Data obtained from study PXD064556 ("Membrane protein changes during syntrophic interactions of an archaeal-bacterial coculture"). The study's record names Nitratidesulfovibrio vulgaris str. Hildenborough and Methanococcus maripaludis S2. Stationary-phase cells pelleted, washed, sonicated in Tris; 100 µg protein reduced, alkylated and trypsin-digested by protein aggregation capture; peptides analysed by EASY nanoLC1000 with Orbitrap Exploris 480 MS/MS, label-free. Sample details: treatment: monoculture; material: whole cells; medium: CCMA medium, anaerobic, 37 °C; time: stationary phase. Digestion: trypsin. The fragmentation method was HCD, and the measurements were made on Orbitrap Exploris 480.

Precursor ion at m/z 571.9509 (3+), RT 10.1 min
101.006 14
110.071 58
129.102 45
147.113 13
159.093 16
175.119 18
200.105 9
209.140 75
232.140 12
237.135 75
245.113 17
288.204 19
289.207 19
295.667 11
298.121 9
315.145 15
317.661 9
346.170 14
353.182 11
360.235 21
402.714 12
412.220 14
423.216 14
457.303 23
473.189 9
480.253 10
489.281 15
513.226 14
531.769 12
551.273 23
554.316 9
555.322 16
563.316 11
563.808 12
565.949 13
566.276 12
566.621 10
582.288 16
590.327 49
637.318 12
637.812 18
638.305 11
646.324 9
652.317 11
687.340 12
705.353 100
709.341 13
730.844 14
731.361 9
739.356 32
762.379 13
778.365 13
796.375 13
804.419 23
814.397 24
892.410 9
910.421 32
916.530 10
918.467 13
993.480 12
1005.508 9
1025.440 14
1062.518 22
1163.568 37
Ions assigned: y_1 (175.119), y_2 (232.140), y_3 (360.235), y_4 (489.281), y_5 (590.327), y_5(2+) (295.667), y_6 (705.353), y_6(2+) (353.182), y_7 (804.419), y_7(2+) (402.714), y_8 (918.467), y_9 (1005.508), y_10 (1062.518), y_10(2+) (531.769), y_11 (1163.568), y_11(2+) (582.288), y_12(2+) (646.324), y_13(2+) (739.356), b_2 (237.135), b_3 (423.216), b_4 (551.273), b_5 (652.317), b_6 (709.341), b_7 (796.375), b_8 (910.421), y_6-18 (687.340), y_12-18(2+) (637.318), y_12-17(2+) (637.812), y_13-17(2+) (730.844), b_5-18(2+) (317.661), b_6-18(2+) (346.170), b_7-18 (778.365), b_8-18 (892.410), a_2 (209.140), prec-18(3+) (565.949), prec-17(3+) (566.276), internal WQ (315.145), immonium H (110.071), immonium W (159.093)
Putative peptide: HVWQTGSNVDTEKGR
ID confidence: 0.99
Mods: none; Chemical formula: C72H112N24O25; Theoretical neutral mass: 1712.8230 Da; Error: +4.6 ppm; Intensity explained: 71%; Backbone bonds with an ion: 13 of 14; Species: Methanococcus maripaludis; Observed mass: 1712.831 Da; Order taken from the database: H1-V2